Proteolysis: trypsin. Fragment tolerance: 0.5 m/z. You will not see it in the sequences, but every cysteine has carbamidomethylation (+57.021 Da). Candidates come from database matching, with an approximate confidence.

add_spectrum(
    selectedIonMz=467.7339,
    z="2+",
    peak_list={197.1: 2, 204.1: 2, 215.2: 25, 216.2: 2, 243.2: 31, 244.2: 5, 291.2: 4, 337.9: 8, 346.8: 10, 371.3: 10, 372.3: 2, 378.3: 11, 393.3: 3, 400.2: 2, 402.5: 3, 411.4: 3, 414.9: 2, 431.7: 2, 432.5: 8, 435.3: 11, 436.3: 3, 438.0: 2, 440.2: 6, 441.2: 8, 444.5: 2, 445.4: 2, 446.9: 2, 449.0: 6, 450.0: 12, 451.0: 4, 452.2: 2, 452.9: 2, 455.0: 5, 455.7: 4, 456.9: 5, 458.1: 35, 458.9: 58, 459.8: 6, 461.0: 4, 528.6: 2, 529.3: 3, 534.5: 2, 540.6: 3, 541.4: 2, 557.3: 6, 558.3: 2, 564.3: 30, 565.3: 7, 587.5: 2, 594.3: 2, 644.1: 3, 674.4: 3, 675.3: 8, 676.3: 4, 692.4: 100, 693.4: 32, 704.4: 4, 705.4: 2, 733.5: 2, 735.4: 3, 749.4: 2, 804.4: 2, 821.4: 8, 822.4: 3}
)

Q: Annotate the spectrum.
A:
204.1  y2
215.2  a2
243.2  b2
291.2  y3
346.8  y6++
371.3  b3
372.3  b3 isotope
378.3  y4
458.9  prec-H2O++
529.3  a4
557.3  b4
558.3  b4 isotope
564.3  y5
565.3  y5 isotope
674.4  y6-H2O
675.3  y6-NH3
676.3  y6-NH3 isotope
692.4  y6
693.4  y6 isotope
804.4  y7-NH3
821.4  y7
822.4  y7 isotope

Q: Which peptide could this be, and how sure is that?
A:
#1 LEQWSSGK, 99%